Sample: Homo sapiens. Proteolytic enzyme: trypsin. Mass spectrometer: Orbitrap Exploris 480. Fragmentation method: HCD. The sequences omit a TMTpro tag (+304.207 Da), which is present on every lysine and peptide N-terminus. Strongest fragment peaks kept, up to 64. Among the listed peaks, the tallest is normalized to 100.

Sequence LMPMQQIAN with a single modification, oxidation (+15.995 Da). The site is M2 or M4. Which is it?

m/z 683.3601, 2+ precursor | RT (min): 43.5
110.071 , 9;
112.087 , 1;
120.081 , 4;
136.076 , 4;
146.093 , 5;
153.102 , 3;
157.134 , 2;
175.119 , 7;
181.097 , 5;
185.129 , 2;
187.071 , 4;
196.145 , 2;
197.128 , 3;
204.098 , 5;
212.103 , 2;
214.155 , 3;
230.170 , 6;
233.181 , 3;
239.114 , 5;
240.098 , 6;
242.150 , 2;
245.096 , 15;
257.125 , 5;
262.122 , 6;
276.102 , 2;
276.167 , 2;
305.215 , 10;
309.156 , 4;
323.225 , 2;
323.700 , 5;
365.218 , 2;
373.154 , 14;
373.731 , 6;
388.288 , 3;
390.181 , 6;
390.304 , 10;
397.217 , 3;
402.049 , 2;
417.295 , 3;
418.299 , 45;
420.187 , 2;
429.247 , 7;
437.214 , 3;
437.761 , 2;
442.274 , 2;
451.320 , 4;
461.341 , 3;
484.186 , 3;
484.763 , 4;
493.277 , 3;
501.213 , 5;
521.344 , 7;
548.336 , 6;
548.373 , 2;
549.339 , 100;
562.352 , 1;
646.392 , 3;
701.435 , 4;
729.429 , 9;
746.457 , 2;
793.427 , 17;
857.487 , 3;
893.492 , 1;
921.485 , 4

The observation of b2+ at 549.339 and b3+ at 646.392 is consistent with M4 and inconsistent with M2. Localized to M4: LMPM(+15.99)QQIAN.

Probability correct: 0.99
What each peak is: 157.13 [int IA-CO]; 185.13 [int IA]; 187.07 [y2-NH3+]; 204.10 [y2+]; 214.16 [int QI-CO]; 242.15 [int QI]; 245.10 [int PM(+15.99)]; 257.13 [int QQ]; 276.10 [int M(+15.99)Q]; 305.22 [tag ion]; 373.15 [int PM(+15.99)Q]; 390.30 [a1+]; 418.30 [b1+]; 501.21 [int PM(+15.99)QQ]; 521.34 [a2+]; 549.34 [b2+]; 646.39 [b3+]; 729.43 [b4-CH4SO+]; 793.43 [b4+]; 857.49 [b5-CH4SO+]; 893.49 [a5+]; 921.49 [b5+]